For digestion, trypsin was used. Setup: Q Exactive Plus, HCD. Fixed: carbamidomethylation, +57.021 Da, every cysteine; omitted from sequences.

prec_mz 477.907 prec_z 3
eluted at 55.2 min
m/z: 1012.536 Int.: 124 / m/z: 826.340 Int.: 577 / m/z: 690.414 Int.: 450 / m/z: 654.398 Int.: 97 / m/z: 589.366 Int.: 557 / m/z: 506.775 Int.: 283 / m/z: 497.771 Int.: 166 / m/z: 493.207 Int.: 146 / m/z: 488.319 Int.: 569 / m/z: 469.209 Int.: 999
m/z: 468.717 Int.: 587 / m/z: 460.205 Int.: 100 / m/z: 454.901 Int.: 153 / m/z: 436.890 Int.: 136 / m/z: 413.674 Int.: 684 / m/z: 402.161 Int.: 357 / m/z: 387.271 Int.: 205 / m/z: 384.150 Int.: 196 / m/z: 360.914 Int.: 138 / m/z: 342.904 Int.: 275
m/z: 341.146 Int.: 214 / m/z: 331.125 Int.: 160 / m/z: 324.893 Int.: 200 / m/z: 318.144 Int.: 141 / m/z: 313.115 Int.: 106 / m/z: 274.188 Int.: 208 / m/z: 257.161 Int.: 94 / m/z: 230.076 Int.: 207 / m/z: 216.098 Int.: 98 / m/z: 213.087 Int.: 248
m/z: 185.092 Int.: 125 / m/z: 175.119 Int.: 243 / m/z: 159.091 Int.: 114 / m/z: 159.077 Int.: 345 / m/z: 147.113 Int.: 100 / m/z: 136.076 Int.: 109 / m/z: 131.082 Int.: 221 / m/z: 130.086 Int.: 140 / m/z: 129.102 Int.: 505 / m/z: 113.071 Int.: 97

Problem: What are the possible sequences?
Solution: TGGDAPDQTTTIVR (99%)

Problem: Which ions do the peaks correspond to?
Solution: 175.119 is y1, 274.188 is y2, 387.271 is y3, 488.319 is y4, 589.366 is y5, 690.414 is y6, 159.077 is b2, 216.098 is b3, 331.125 is b4, 402.161 is b5, 257.161 is y2-NH3, 1012.536 is y9-H2O, 506.775 is y9-H2O++, 313.115 is b4-H2O, 384.150 is b5-H2O, 131.082 is a2, 185.092 is internal PD-CO, 213.087 is internal PD, 230.076 is internal GGD, 341.146 is internal PDQ

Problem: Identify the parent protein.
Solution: Phosphate acetyltransferase (pta, P0A9M8, Escherichia coli), residues 45 to 58.